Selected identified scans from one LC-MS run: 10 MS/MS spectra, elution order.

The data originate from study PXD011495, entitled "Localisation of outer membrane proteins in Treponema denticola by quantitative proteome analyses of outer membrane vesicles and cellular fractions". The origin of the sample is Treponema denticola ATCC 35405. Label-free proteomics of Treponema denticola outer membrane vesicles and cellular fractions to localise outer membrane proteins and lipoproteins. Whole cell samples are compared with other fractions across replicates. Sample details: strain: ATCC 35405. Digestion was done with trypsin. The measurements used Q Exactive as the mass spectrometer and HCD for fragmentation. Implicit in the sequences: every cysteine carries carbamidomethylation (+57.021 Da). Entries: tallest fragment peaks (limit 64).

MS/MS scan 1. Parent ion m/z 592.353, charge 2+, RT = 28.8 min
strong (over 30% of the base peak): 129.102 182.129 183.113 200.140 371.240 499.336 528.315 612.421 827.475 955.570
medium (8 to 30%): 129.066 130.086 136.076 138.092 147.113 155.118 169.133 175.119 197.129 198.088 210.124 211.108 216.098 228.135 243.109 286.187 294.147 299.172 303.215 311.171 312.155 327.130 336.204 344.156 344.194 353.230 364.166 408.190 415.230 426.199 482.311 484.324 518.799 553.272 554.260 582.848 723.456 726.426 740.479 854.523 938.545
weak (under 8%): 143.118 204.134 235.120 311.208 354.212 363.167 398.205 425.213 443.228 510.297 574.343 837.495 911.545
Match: QVTNQLPVRK isolated at M+1
Conf.: very strong
Molecular formula: C51H91N17O15
Source protein: Protease complex-associated polypeptide (prcA, F7ITJ4)
Organism: Treponema denticola
Peak annotations: {"y1-18": 129.102, "y1-17": 130.086, "y1": 147.113, "int(PV-28)": 169.133, "int(PV)": 197.129, "int(TN-18)": 198.088, "a2": 200.140, "b2-18": 210.124, "b2-17": 211.108, "int(TN)": 216.098, "b2": 228.135, "int(NQ)": 243.109, "y2-17": 286.187, "y2": 303.215, "b3-18": 311.171, "b3-17": 312.155, "int(TNQ)": 344.156, "int(PVR)": 353.230, "a4": 415.230, "b4-18": 425.213, "b4-17": 426.199, "b4": 443.228, "y4-17": 482.311, "y4": 499.336, "b9^2": 518.799, "b5-18": 553.272, "b5-17": 554.260, "precursor-18^2": 582.848, "y5": 612.421, "y6-17": 723.456, "y6": 740.479, "y7-17": 837.495, "y7": 854.523, "y8-17": 938.545, "y8": 955.570}

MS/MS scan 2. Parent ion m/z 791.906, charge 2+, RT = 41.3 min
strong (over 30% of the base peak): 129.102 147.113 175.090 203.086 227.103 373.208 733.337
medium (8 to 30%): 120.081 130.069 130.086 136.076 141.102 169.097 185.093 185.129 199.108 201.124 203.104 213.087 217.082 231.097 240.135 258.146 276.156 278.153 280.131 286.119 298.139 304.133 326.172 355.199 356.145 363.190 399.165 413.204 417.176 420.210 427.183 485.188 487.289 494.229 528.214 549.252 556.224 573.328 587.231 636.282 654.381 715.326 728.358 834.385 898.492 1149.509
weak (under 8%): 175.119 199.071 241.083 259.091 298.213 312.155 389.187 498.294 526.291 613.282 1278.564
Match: APEEEKPLDSLPEK isolated at M+1
Conf.: very strong
Molecular formula: C69H112N16O26
Source protein: phosphoserine phosphatase (TDE_1977, Q73L88)
Organism: Treponema denticola
Peak annotations: {"y1-18": 129.102, "y1-17": 130.086, "a2": 141.102, "y1": 147.113, "b2": 169.097, "y2-18": 258.146, "y2": 276.156, "b3-18": 280.131, "b3": 298.139, "int(PLD)": 326.172, "y3-18": 355.199, "int(PEE)": 356.145, "y3": 373.208, "int(PLDS)": 413.204, "b4": 427.183, "int(PEEE)": 485.188, "int(PLDSL)": 526.291, "b5": 556.224, "y5": 573.328, "int(PEEEK)": 613.282, "y8": 898.492}

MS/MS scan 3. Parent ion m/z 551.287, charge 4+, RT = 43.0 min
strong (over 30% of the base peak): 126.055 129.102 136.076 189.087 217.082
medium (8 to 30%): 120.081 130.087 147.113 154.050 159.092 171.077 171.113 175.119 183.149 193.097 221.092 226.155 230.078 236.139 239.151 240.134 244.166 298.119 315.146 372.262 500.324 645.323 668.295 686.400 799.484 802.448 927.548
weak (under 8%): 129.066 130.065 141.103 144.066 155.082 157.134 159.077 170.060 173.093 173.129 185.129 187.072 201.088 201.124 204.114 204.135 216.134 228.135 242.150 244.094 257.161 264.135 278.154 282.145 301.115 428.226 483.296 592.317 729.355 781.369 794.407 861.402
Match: SEASKTEQINDAGAIWQKPK isolated at M+1
Conf.: strong
Molecular formula: C95H153N27O33
Source protein: Chaperone protein HtpG (htpG, P61188)
Organism: Treponema denticola
Peak annotations: {"y1-18": 129.102, "y1-17": 130.087, "y1": 147.113, "W immonium": 159.092, "a2": 189.087, "b2": 217.082, "y2-18": 226.155, "y4-17^2": 242.150, "int(DAG)": 244.094, "y2": 244.166, "int(NDA)": 301.115, "y3": 372.262, "y4-17": 483.296, "y4": 500.324, "y5": 686.400, "y6": 799.484, "b8": 861.402, "y8": 927.548}

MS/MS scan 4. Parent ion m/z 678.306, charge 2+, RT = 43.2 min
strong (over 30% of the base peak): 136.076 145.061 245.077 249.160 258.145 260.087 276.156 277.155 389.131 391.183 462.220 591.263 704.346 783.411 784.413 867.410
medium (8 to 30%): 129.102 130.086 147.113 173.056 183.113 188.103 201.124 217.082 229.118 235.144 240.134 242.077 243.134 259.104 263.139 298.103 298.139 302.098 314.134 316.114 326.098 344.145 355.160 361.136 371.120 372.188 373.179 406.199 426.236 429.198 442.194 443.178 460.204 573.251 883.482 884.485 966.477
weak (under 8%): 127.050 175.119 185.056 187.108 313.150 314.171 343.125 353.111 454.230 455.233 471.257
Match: SGDEVYLEADEK isolated at M+1
Conf.: very strong
Molecular formula: C57H87N13O25
Source protein: Bifunctional 2-aminoethylphosphonate cytidylyltransferase/aminotransferase (pntC, Q73MU2)
Organism: Treponema denticola
Peak annotations: {"b2-18": 127.050, "y1-18": 129.102, "y1-17": 130.086, "Y immonium": 136.076, "b2": 145.061, "y1": 147.113, "int(GD)": 173.056, "int(EV-28)": 201.124, "int(DE-28)": 217.082, "int(EV)": 229.118, "int(VY-28)": 235.144, "b3-18": 242.077, "int(LE)": 243.134, "int(DE)": 245.077, "int(YL-28)": 249.160, "y2-18": 258.145, "b3": 260.087, "int(VY)": 263.139, "y2": 276.156, "int(YL)": 277.155, "int(EAD-18)": 298.103, "int(GDE)": 302.098, "int(LEA)": 314.171, "int(EAD)": 316.114, "int(DEV)": 344.145, "a4": 361.136, "b4-18": 371.120, "b4": 389.131, "y3": 391.183, "int(YLE)": 406.199, "int(LEAD)": 429.198, "y4": 462.220, "y5-18": 573.251, "y5": 591.263, "y6": 704.346, "y7": 867.410, "y8": 966.477}

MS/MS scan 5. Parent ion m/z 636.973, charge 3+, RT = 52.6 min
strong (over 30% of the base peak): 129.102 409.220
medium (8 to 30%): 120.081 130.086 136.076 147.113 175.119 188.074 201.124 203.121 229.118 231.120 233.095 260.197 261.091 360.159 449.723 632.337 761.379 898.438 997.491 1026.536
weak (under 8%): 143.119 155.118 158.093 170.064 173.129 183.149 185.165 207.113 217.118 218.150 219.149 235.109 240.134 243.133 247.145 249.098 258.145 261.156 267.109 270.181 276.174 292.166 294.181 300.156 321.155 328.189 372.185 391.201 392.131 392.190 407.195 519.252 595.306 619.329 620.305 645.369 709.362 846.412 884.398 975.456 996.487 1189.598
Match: MEMVEVYKHELSQER isolated at M+1
Conf.: very strong
Molecular formula: C81H130N22O27S2
Source protein: DUF4139 domain-containing protein (TDE_1089, Q73NR3)
Organism: Treponema denticola
Peak annotations: {"Y immonium": 136.076, "y1-17": 158.093, "y1": 175.119, "a2": 233.095, "b2": 261.091, "int(VEV)": 328.189, "int(EMV)": 360.159, "y6-18^2": 372.185, "b3": 392.131, "y7^2": 449.723, "y4": 519.252, "y9^2": 595.306, "y5": 632.337, "y11^2": 709.362, "y6": 761.379, "y7": 898.438, "y8": 1026.536, "y9": 1189.598}

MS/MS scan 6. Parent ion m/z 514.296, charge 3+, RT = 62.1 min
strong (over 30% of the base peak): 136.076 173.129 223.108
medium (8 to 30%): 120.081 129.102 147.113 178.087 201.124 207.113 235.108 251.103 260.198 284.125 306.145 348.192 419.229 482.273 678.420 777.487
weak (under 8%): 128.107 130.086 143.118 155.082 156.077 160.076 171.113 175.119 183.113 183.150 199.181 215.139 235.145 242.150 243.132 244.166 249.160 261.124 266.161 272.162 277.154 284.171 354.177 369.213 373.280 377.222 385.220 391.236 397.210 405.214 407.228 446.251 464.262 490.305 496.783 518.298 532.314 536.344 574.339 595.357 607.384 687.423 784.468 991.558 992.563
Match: TVAYIPGEIIPTHK isolated at M+2
Conf.: very strong
Molecular formula: C72H115N17O20
Source protein: D-alanine--D-alanine ligase (ddl, Q73JN2)
Organism: Treponema denticola
Peak annotations: {"y1-18": 129.102, "y1-17": 130.086, "Y immonium": 136.076, "y1": 147.113, "a2": 173.129, "b2-18": 183.113, "b2": 201.124, "a3": 244.166, "y2-18": 266.161, "b3": 272.162, "int(PGE)": 284.125, "y2": 284.171, "int(AYI)": 348.192, "y3": 385.220, "int(IPGE)": 397.210, "y4-18": 464.262, "y4": 482.273, "y5": 595.357, "y9": 991.558, "y9+i": 992.563}

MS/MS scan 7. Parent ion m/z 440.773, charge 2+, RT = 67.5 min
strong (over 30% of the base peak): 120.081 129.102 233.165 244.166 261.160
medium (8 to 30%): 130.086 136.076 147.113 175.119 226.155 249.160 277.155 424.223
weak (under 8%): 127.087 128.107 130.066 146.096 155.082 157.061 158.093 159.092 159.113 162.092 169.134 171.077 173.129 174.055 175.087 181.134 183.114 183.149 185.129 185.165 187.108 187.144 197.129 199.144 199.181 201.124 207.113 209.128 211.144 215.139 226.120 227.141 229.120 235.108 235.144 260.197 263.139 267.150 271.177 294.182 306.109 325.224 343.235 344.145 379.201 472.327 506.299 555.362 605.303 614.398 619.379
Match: LFIYVPK isolated at M+1
Conf.: very strong
Molecular formula: C46H70N8O9
Source protein: Adhesin domain-containing protein (TDE_2316, Q73KA3)
Organism: Treponema denticola
Peak annotations: {"F immonium": 120.081, "y1-18": 129.102, "y1-17": 130.086, "Y immonium": 136.076, "y1": 147.113, "int(VP-28)": 169.134, "int(VP)": 197.129, "y2-18": 226.155, "y2-17": 227.141, "a2": 233.165, "int(YV-28)": 235.144, "y2": 244.166, "int(IY-28)": 249.160, "b2": 261.160, "int(YV)": 263.139, "int(IY)": 277.155, "y3-18": 325.224, "y3": 343.235, "int(FIY)": 424.223, "y4": 506.299, "y5": 619.379}

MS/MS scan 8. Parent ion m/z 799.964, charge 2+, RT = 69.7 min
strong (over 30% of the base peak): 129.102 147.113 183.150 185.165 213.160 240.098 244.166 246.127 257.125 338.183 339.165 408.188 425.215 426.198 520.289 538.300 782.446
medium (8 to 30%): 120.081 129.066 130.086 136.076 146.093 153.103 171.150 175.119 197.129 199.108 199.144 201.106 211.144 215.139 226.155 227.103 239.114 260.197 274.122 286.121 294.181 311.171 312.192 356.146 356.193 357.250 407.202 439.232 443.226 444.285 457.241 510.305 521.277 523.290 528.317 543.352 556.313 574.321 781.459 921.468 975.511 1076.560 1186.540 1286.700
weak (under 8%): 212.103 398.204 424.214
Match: IVVPLTSNTVNAELK isolated at M+1
Conf.: very strong
Molecular formula: C71H124N18O23
Source protein: mRNA interferase (TDE_2564, Q73K01)
Organism: Treponema denticola
Peak annotations: {"y1-18": 129.102, "y1-17": 130.086, "y1": 147.113, "a2": 185.165, "b2": 213.160, "y2": 260.197, "y5-18": 556.313, "y5": 574.321, "y9": 975.511, "y10": 1076.560, "y12": 1286.700}

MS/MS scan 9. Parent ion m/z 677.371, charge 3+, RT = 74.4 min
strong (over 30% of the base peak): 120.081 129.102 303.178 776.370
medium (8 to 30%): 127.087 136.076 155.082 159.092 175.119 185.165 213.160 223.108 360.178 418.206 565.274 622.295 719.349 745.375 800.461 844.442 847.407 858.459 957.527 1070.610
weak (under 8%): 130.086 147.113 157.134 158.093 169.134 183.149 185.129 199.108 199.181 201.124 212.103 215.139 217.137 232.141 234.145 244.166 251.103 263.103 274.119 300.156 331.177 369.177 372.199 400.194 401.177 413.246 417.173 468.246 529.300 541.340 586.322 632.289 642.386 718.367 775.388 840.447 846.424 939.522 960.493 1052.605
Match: VLTDTKADLLIAGPGFN[Deamidated]AGR
Conf.: very strong
Molecular formula: C90H148N24O29
Source protein: Glycine reductase complex selenoprotein GrdB2 (grdB-2, Q73KU8)
Organism: Treponema denticola
Peak annotations: {"F immonium": 120.081, "int(GP-28)": 127.087, "int(GP)": 155.082, "int(IA-28)": 157.134, "y1-17": 158.093, "y1": 175.119, "int(IA)": 185.129, "a2": 185.165, "int(GPG)": 212.103, "b2": 213.160, "int(LT)": 215.139, "y2": 232.141, "int(FN[Deamidated])": 263.103, "int(ADL)": 300.156, "y3": 303.178, "y7^2": 360.178, "y4-18": 400.194, "y4-17": 401.177, "y4": 418.206, "y5": 565.274, "y6": 622.295, "y7": 719.349, "y8": 776.370, "b8": 844.442, "y9": 847.407, "b9-18": 939.522, "b9": 957.527, "y10": 960.493, "b10-18": 1052.605, "b10": 1070.610}

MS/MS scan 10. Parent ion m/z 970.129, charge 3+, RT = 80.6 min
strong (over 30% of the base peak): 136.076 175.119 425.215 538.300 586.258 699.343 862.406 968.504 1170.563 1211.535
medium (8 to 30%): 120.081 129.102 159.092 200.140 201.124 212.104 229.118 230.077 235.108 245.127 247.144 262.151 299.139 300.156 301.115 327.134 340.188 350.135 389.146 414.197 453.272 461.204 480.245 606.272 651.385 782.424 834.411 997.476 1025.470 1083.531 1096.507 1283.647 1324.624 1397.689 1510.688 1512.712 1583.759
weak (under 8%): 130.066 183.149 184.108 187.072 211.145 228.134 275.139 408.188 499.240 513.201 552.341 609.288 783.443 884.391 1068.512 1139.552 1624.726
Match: AERNDIYYADIADNISDWMLLYSR isolated at M+1
Conf.: very strong
Molecular formula: C129H191N33O42S
Source protein: Lipoprotein (TDE_0803, Q73PJ6)
Organism: Treponema denticola
Peak annotations: {"Y immonium": 136.076, "W immonium": 159.092, "y1": 175.119, "int(AD)": 187.072, "int(NI-28)": 200.140, "int(IS)": 201.124, "int(NI)": 228.134, "int(DI)": 229.118, "int(ND)": 230.077, "int(YA)": 235.108, "y2-17": 245.127, "y2": 262.151, "int(YY-28)": 299.139, "int(ADI)": 300.156, "int(ADN)": 301.115, "int(YY)": 327.134, "int(YAD)": 350.135, "int(SDW)": 389.146, "y3-17": 408.188, "int(IADN)": 414.197, "y3": 425.215, "int(YYAD)": 513.201, "y4": 538.300, "b5": 586.258, "b10^2": 606.272, "y5": 651.385, "b6": 699.343, "y6": 782.424, "a7": 834.411, "b7": 862.406, "y7": 968.504, "a8": 997.476, "b8": 1025.470, "a9": 1068.512, "y8": 1083.531, "b9": 1096.507, "y9": 1170.563, "b10": 1211.535, "y10": 1283.647, "b11": 1324.624, "y11": 1397.689, "b13": 1510.688, "y12": 1512.712, "y13": 1583.759, "b14": 1624.726}